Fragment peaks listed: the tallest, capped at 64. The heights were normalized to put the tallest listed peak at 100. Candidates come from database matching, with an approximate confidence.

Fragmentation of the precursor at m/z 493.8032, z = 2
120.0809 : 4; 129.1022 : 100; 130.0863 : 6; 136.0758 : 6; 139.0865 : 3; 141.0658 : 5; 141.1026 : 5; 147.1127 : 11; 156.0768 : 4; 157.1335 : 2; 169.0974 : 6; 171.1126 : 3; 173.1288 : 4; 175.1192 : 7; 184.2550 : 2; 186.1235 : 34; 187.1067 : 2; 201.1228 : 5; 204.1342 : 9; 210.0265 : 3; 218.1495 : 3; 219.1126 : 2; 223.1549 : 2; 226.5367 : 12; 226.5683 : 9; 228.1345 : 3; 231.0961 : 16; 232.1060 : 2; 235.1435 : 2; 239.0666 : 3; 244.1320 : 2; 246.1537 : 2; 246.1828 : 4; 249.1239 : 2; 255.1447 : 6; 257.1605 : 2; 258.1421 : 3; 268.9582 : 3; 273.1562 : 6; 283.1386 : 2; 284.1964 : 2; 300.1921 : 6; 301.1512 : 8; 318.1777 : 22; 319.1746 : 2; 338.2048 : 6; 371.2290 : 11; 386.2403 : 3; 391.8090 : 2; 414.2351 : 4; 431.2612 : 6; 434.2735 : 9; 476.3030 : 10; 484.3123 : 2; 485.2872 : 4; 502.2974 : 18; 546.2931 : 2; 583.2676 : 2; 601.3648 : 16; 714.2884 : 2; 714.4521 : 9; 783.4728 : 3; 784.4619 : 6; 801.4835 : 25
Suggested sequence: GKSLVAINGK (confidence 99%)
Monoisotopic mass: 985.5920 Da; Precursor mass error: -0.2 ppm; Matched intensity: 69%; Bonds covered: 8 of 9; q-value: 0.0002; Protein match: M18 family aminopeptidase (CBS1_02125, A0ABX5QQN0); Taxon: Fervidobacterium changbaicum; Precursor neutral mass: 985.592 Da; Residues the ladder does not order: G1-K2
Peak labels: 129.10 is y1-18 | 130.09 is y1-17 | 147.11 is y1 | 169.10 is b2-17 | 171.11 is internal VA | 173.13 is internal SL-28 | 186.12 is b2 | 187.11 is y2-17 | 201.12 is internal SL | 204.13 is y2 | 228.13 is internal IN | 255.14 is b3-18 | 273.16 is b3 | 284.20 is internal LVA | 300.19 is internal SLV | 301.15 is y3-17 | 318.18 is y3 | 371.23 is internal SLVA | 386.24 is b4 | 414.24 is y4-17 | 431.26 is y4 | 485.29 is prec-17^2+ | 502.30 is y5 | 601.36 is y6 | 714.45 is y7 | 783.47 is b8 | 784.46 is y8-17 | 801.48 is y8

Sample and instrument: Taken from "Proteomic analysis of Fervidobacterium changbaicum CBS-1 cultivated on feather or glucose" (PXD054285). Source species: Fervidobacterium changbaicum. The sample: strain: CBS-1; genome: CP026721. Digestion of the proteins employed trypsin. For these measurements the instrument was Orbitrap Exploris 480.